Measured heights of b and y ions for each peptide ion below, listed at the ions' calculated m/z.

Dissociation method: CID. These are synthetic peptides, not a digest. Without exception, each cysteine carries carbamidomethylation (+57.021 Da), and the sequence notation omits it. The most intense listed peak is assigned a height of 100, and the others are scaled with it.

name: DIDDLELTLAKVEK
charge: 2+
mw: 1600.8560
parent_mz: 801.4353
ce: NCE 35
mz: [229.12, 276.16, 344.15, 375.22, 394.75, 451.29, 459.17, 503.32, 572.26, 574.36, 614.33, 629.87, 663.86, 687.44, 701.30, 728.38, 743.92, 788.49, 814.38, 901.57, 915.43, 1028.51, 1030.61, 1099.55, 1143.70, 1227.65, 1258.73, 1326.72, 1373.75, 1455.76]
intensity: [3, 6, 10, 21, 2, 2, 32, 22, 36, 37, 2, 38, 2, 100, 37, 3, 50, 82, 10, 86, 12, 7, 91, 14, 35, 7, 13, 17, 23, 27]
ion: ["b(2)", "y(2)", "b(3)", "y(3)", "y(7)++", "y(8)++", "b(4)", "y(4)", "b(5)", "y(5)", "b(11)++", "y(11)++", "b(12)++", "y(6)", "b(6)", "b(13)++", "y(13)++", "y(7)", "b(7)", "y(8)", "b(8)", "b(9)", "y(9)", "b(10)", "y(10)", "b(11)", "y(11)", "b(12)", "y(12)", "b(13)"]

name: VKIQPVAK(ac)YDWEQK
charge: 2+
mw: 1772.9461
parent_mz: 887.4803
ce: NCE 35
mz: [275.17, 341.25, 368.74, 404.21, 453.79, 469.31, 566.37, 590.29, 592.84, 653.33, 665.43, 705.32, 717.36, 736.47, 750.40, 773.90, 814.43, 837.95, 868.38, 906.58, 1038.49, 1069.64, 1109.53, 1184.67, 1208.59, 1305.65, 1370.75, 1433.71, 1499.79, 1546.79, 1627.85]
intensity: [3, 4, 1, 2, 2, 6, 1, 29, 2, 15, 7, 9, 2, 6, 2, 3, 13, 9, 18, 9, 12, 6, 18, 33, 5, 100, 4, 9, 11, 14, 3]
ion: ["y(2)", "b(3)", "b(7)++", "y(3)", "b(8)++", "b(4)", "b(5)", "y(4)", "b(10)++", "y(10)++", "b(6)", "y(5)", "y(11)++", "b(7)", "b(12)++", "y(12)++", "b(13)++", "y(13)++", "y(6)", "b(8)", "y(7)", "b(9)", "y(8)", "b(10)", "y(9)", "y(10)", "b(11)", "y(11)", "b(12)", "y(12)", "b(13)"]

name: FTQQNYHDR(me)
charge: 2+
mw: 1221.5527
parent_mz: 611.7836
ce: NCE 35
mz: [189.13, 249.12, 302.65, 304.16, 359.67, 377.18, 423.70, 441.22, 487.73, 505.24, 538.25, 604.28, 619.28, 718.33, 782.35, 846.39, 919.41, 974.44, 1034.43, 1075.49]
intensity: [24, 10, 1, 31, 1, 5, 5, 71, 86, 17, 92, 65, 3, 100, 12, 94, 28, 46, 51, 3]
ion: ["y(1)", "b(2)", "y(4)++", "y(2)", "y(5)++", "b(3)", "y(6)++", "y(3)", "y(7)++", "b(4)", "y(8)++", "y(4)", "b(5)", "y(5)", "b(6)", "y(6)", "b(7)", "y(7)", "b(8)", "y(8)"]

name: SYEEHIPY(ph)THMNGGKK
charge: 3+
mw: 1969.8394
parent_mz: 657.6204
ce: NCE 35
mz: [251.10, 252.15, 275.21, 317.67, 332.23, 380.15, 386.20, 389.25, 428.70, 436.72, 503.29, 509.19, 550.21, 558.24, 600.73, 606.77, 634.33, 646.25, 663.31, 669.26, 731.84, 734.78, 759.33, 771.39, 791.81, 796.36, 820.32, 848.83, 856.38, 860.88, 872.44, 912.87, 942.41, 1099.41, 1115.47, 1200.46, 1212.52]
intensity: [15, 2, 3, 1, 2, 11, 4, 3, 2, 2, 9, 10, 11, 8, 8, 100, 23, 65, 2, 9, 15, 5, 50, 9, 7, 12, 5, 9, 2, 15, 9, 56, 2, 2, 3, 3, 14]
ion: ["b(2)", "y(5)++", "y(2)", "y(6)++", "y(3)", "b(3)", "y(7)++", "y(4)", "b(7)++", "y(8)++", "y(5)", "b(4)", "b(8)++", "y(9)++", "b(9)++", "y(10)++", "y(6)", "b(5)", "y(11)++", "b(10)++", "y(12)++", "b(11)++", "b(6)", "y(7)", "b(12)++", "y(13)++", "b(13)++", "b(14)++", "b(7)", "y(14)++", "y(8)", "b(15)++", "y(15)++", "b(8)", "y(9)", "b(9)", "y(10)"]

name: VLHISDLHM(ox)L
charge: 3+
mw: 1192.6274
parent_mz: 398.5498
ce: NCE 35
mz: [132.10, 213.16, 265.14, 275.67, 279.14, 322.66, 333.18, 350.22, 366.17, 389.73, 416.20, 422.72, 458.26, 463.30, 491.24, 529.28, 531.77, 547.79, 550.33, 644.31, 665.36, 731.34, 844.42]
intensity: [4, 5, 4, 9, 5, 4, 18, 13, 7, 36, 9, 2, 40, 4, 13, 13, 33, 100, 4, 9, 11, 5, 4]
ion: ["y(1)", "b(2)", "y(4)++", "b(5)++", "y(2)", "y(5)++", "b(6)++", "b(3)", "y(6)++", "b(7)++", "y(3)", "y(7)++", "b(8)++", "b(4)", "y(8)++", "y(4)", "b(9)++", "y(9)++", "b(5)", "y(5)", "b(6)", "y(6)", "y(7)"]

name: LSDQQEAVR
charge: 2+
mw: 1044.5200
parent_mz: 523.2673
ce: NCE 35
mz: [175.12, 201.12, 274.19, 316.15, 345.22, 365.70, 423.21, 444.21, 466.73, 474.27, 572.27, 602.33, 701.31, 730.38, 772.35, 845.41, 871.42, 932.44]
intensity: [31, 24, 27, 9, 38, 5, 40, 19, 13, 50, 19, 60, 12, 28, 10, 100, 36, 32]
ion: ["y(1)", "b(2)", "y(2)", "b(3)", "y(3)", "y(6)++", "y(7)++", "b(4)", "y(8)++", "y(4)", "b(5)", "y(5)", "b(6)", "y(6)", "b(7)", "y(7)", "b(8)", "y(8)"]

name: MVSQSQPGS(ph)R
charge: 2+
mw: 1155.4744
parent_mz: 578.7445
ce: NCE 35
mz: [175.12, 231.12, 318.15, 342.12, 399.14, 420.17, 446.21, 463.69, 496.19, 513.22, 533.24, 624.25, 661.30, 711.28, 758.35, 815.37, 839.34, 926.37]
intensity: [2, 15, 4, 1, 6, 1, 9, 28, 100, 3, 11, 4, 58, 19, 1, 2, 1, 32]
ion: ["y(1)", "b(2)", "b(3)", "y(2)", "y(3)", "y(7)++", "b(4)", "y(8)++", "y(4)", "y(9)++", "b(5)", "y(5)", "b(6)", "y(6)", "b(7)", "b(8)", "y(7)", "y(8)"]

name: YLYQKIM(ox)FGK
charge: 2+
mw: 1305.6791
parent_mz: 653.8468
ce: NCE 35
mz: [204.13, 277.15, 351.20, 370.21, 405.23, 434.24, 440.22, 498.24, 515.77, 568.28, 572.32, 611.32, 696.37, 739.42, 809.46, 867.48, 956.49, 1030.54, 1103.56, 1143.62, 1160.58]
intensity: [3, 21, 14, 1, 2, 9, 7, 24, 100, 7, 24, 32, 5, 40, 14, 24, 10, 49, 6, 1, 4]
ion: ["y(2)", "b(2)", "y(3)", "y(6)++", "b(6)++", "y(7)++", "b(3)", "y(4)", "y(8)++", "b(4)", "y(9)++", "y(5)", "b(5)", "y(6)", "b(6)", "y(7)", "b(7)", "y(8)", "b(8)", "y(9)", "b(9)"]

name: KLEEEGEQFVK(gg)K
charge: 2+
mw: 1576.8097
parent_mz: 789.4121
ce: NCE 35
mz: [242.19, 371.23, 389.25, 446.75, 472.22, 475.26, 488.32, 500.27, 539.78, 545.76, 595.29, 604.30, 629.31, 635.39, 668.82, 686.34, 716.36, 725.36, 763.45, 815.38, 892.49, 943.44, 949.51, 1078.55, 1090.51, 1189.57, 1207.60, 1336.64, 1431.71, 1449.72]
intensity: [2, 29, 71, 1, 5, 2, 25, 10, 3, 11, 8, 2, 23, 32, 24, 7, 35, 59, 33, 20, 11, 26, 80, 48, 35, 100, 45, 40, 23, 27]
ion: ["b(2)", "b(3)", "y(2)", "y(6)++", "b(8)++", "y(7)++", "y(3)", "b(4)", "y(8)++", "b(9)++", "b(10)++", "y(9)++", "b(5)", "y(4)", "y(10)++", "b(6)", "b(11)++", "y(11)++", "y(5)", "b(7)", "y(6)", "b(8)", "y(7)", "y(8)", "b(9)", "b(10)", "y(9)", "y(10)", "b(11)", "y(11)"]